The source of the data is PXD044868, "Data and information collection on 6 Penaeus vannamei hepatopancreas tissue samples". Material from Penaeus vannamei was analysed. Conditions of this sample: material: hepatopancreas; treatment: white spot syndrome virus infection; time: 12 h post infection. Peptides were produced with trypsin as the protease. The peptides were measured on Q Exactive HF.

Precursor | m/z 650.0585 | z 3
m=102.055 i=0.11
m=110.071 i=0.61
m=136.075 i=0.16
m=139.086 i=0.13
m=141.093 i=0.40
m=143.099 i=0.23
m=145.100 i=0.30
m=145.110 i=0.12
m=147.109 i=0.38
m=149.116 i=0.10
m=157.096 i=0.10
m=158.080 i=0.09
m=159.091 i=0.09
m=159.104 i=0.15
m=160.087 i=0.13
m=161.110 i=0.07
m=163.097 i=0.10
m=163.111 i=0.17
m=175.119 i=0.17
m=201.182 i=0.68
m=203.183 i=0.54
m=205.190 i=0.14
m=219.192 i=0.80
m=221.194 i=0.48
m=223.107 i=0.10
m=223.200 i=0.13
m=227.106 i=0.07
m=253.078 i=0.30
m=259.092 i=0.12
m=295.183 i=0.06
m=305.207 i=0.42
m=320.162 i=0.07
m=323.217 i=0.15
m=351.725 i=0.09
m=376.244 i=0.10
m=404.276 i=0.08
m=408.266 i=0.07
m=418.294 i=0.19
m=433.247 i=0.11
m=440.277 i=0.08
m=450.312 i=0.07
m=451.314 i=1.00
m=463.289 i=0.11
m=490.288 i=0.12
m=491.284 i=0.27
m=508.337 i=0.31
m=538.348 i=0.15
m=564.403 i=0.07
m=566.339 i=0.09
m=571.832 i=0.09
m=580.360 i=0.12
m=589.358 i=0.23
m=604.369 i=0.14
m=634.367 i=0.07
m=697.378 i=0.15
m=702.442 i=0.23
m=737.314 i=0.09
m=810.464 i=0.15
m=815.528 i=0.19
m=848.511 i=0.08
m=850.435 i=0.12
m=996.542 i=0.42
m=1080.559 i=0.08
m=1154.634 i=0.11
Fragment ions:
- 451.31: y1
- 508.34: y2
- 848.51: y6
- 376.24: b1
- 490.29: b2
- 589.36: b3
- 702.44: b4
- 815.53: b5
- 102.06: Imm-E
Sequences that fit:
1. [iTRAQ8plex]-ANVILVEGPSGVGK[iTRAQ8plex], 99%
Modifications: an iTRAQ 8-plex tag on the N-terminus and an iTRAQ 8-plex tag on K14 | Molecular formula: C73[13C]14H150N22[15N]2O25 | Monoisotopic mass: 1947.1614 Da | Error: -4.0 ppm | Share of listed intensity explained: 18% | From protein: Putative NACHT, LRR and PYD domains-containing protein 12 (C7M84_017124, A0A423SLA0)